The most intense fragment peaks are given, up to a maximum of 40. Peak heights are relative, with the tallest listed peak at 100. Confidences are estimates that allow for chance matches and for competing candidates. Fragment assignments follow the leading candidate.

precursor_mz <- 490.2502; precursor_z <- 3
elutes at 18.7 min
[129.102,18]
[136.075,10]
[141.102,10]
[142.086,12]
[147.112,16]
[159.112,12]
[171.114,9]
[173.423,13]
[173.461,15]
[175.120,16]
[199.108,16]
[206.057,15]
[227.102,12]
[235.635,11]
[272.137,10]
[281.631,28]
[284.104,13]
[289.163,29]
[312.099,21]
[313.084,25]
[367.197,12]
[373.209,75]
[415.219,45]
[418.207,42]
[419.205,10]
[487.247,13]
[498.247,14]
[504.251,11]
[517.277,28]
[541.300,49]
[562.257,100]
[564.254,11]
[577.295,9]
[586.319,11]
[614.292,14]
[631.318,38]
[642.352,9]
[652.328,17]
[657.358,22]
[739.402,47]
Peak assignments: {"y1 +K": 147.11, "y3 +PE": 373.21, "y5 +PA": 541.30, "y6 +T": 642.35, "y7 +P": 739.40, "y11^2+": 577.30, "b3 +K(+58.01)EV": 415.22, "b4 +M(+15.99)": 562.26, "b4^2+": 281.63, "y1-H2O": 129.10, "b3-H2O^2+": 199.11, "b9-H2O^2+": 504.25, "a1": 159.11, "int. PE": 227.10, "int. PAPT": 367.20}
Match: K(+58.01)EVM(+15.99)PAPTPAPEK
Match probability: 65%
Next best: none found

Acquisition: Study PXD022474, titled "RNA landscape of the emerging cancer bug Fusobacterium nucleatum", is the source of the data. Taxonomy: Fusobacterium nucleatum subsp. nucleatum ATCC 23726. Sample conditions: strain: ATCC 23726. The sample was digested using trypsin. Mass spectrometer: Orbitrap Fusion. Fragmentation method: HCD.